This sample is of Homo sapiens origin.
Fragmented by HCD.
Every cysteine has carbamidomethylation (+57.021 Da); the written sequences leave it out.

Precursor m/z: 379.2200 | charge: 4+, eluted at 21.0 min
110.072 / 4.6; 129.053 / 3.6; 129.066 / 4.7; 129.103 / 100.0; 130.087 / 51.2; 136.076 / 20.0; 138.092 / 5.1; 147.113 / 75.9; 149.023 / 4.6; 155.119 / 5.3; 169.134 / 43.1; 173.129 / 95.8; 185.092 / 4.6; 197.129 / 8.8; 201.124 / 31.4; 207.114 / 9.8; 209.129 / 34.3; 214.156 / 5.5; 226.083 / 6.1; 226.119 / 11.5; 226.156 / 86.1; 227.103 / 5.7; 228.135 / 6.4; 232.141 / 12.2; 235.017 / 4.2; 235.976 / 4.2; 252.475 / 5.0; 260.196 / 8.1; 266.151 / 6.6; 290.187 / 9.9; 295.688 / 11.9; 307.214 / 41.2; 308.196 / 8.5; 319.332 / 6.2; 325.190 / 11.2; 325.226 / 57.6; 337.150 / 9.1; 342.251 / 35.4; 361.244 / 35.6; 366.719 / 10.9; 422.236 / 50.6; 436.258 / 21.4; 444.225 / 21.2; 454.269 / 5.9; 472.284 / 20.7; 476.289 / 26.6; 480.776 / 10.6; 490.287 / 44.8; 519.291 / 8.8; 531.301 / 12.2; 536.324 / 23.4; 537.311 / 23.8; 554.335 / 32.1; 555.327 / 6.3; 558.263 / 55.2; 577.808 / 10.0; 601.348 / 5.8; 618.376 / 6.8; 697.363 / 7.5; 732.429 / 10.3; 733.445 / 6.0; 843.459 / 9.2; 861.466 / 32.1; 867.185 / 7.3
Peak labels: 147.113 (y1 +K); 260.196 (y2 +L); 361.244 (y3 +T); 490.287 (y4 +E); 618.376 (y5 +K); 732.429 (y6 +N); 366.719 (y6²⁺); 861.466 (y7 +E); 480.776 (y8²⁺ +V); 531.301 (y9²⁺ +T); 226.156 (b2 +KP); 325.226 (b3 +V); 554.335 (b5 +QT); 129.103 (y1-H2O); 130.087 (y1-NH3); 472.284 (y4-H2O); 601.348 (y5-NH3); 843.459 (y7-H2O); 422.236 (y7-H2O²⁺); 209.129 (b2-NH3); 307.214 (b3-H2O); 308.196 (b3-NH3); 436.258 (b4-NH3); 536.324 (b5-H2O); 537.311 (b5-NH3); 169.134 (int(PV-CO)); 173.129 (int(TV-CO)); 197.129 (int(PV)); 201.124 (int(TV)); 228.135 (int(VQ)); 325.190 (int(PVQ))
Best candidate: KPVQTVENKETLK
Match confidence: 99%
Modifications: none | Chemical formula: C66H116N18O22 | Monoisotopic mass: 1512.8512 Da | Bonds covered: 11 of 12 | Protein: Carboxypeptidase D (CPD, O75976) | Position in protein: 1108-1120 | Taxon: Homo sapiens | Precursor neutral mass: 1512.851 Da | Order not fixed by the main ion series: K1-P2